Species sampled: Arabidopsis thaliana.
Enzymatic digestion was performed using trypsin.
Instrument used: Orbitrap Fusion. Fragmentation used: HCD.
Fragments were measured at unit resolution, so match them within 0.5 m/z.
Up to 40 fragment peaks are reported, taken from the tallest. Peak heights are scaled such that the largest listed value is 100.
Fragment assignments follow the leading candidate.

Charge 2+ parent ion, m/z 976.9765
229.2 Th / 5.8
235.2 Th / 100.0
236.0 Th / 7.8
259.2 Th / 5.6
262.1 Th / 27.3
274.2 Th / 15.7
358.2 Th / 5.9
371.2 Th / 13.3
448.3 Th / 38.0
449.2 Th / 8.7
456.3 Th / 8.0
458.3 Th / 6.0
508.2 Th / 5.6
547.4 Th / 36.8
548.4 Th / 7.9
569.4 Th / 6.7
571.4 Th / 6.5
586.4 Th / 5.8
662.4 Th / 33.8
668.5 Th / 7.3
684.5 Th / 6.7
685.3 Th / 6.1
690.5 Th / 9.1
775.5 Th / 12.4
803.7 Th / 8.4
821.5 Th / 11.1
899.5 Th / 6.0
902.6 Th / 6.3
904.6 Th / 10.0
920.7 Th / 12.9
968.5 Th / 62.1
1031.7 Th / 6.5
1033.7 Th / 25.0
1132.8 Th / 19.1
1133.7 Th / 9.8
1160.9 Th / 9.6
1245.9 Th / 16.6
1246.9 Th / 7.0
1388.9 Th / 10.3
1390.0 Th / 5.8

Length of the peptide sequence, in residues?
18 amino acid residues.

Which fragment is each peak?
{"262.1": "y2 +DK", "448.3": "y4 +GE", "547.4": "y5 +V", "662.4": "y6 +D", "775.5": "y7 +I", "904.6": "y8 +E", "1033.7": "y9 +E", "1132.8": "y10 +V", "1245.9": "y11 +L", "235.2": "b2 +HP", "508.2": "b5 +SAD", "821.5": "b8 +SLL", "920.7": "b9 +V", "899.5": "y17-H2O^2", "690.5": "b7-H2O", "803.7": "b8-H2O", "902.6": "b9-H2O", "1031.7": "b10-H2O", "1388.9": "b13-H2O", "449.2": "y4 iso1", "548.4": "y5 iso1", "1133.7": "y10 iso1", "1246.9": "y11 iso1", "1390.0": "b13-H2O iso1"}

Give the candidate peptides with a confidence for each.
HPSADSLLVEEIDVGEDK
Estimated probability: 99%

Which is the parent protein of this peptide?
Nucleic acid-binding, OB-fold-like protein (At2g40660, Q93VB0), residues 245 to 262; the same sequence is also encoded elsewhere (other genes: 4).

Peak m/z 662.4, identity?
The signal at m/z 662.4 is annotated y6: the last 6 residues (DVGEDK), charge 1+.

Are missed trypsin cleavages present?
No.

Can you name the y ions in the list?
y2, y4, y5, y6, y7, y8, y9, y10 and y11.